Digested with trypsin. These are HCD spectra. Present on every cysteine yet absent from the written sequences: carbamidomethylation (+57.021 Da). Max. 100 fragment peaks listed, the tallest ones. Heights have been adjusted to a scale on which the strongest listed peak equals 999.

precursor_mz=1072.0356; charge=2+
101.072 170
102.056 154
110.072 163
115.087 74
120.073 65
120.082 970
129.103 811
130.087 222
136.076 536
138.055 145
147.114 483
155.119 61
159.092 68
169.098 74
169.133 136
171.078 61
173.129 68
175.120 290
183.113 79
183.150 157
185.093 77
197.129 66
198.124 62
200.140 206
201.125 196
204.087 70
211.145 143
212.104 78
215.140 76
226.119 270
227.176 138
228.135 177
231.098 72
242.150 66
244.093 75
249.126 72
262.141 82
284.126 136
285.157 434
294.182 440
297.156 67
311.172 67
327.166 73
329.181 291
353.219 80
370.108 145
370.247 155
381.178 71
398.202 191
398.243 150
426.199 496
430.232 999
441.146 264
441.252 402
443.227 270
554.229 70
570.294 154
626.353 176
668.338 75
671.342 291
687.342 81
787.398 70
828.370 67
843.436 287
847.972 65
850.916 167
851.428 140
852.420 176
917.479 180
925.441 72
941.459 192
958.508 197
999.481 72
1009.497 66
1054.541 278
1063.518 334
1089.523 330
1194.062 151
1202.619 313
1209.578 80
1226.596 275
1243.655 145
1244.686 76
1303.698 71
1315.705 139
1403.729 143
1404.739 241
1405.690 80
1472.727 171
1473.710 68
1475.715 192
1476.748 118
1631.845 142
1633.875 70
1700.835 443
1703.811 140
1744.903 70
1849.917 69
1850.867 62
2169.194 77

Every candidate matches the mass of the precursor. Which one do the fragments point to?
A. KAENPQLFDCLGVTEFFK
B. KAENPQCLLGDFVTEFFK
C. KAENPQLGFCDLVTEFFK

B fits best. A count of matched b and y ions gives 16 for A, 24 for B and 16 for C.

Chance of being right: 99%
Peak assignments: 147.11: y1, 294.18: y2, 441.25: y3, 570.29: y4, 671.34: y5, 917.48: y7, 1089.52: y9, 1202.62: y10, 1315.71: y11, 1475.72: y12, 1700.84: y14, 850.92: y14^2+, 200.14: b2, 329.18: b3, 443.23: b4, 668.34: b6, 828.37: b7, 941.46: b8, 1054.54: b9, 1226.60: b11, 687.34: b12^2+, 1472.73: b13, 787.40: b14^2+, 925.44: b16^2+, 129.10: y1-18, 130.09: y1-17, 999.48: y17-17^2+, 183.11: b2-17, 311.17: b3-18, 426.20: b4-17, 1209.58: b11-17, 1063.52: prec-17^2+, 173.13: int VT-28, 198.12: int PQ-28, 201.13: int VT, 212.10: int NP, 226.12: int PQ, 227.18: int LL, 231.10: int TE, 244.09: int EN, 101.07: imm. Q, 102.06: imm. E, 120.08: imm. F